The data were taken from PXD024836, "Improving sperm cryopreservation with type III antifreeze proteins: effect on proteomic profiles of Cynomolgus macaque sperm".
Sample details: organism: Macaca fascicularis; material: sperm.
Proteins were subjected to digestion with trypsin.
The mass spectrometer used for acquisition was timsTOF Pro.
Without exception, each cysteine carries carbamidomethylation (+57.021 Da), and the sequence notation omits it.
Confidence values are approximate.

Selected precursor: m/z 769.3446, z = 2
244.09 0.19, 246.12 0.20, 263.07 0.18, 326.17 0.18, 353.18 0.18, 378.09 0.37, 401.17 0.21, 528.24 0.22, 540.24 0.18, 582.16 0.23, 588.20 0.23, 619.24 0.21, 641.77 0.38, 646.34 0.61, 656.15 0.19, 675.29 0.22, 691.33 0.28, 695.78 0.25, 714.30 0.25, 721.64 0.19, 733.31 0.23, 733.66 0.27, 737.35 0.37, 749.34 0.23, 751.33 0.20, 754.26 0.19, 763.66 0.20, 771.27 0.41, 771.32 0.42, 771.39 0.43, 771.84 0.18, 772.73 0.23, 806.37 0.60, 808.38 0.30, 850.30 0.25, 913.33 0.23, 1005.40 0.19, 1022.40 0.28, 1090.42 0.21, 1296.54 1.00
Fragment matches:
646.34,y7
806.37,y8
1296.54,y12
619.24,b5
1090.42,b10-NH3
378.09,int(DDM(ox))
Proposed peptide: IQDDM(ox)ICAGSVQGK (confidence 65%)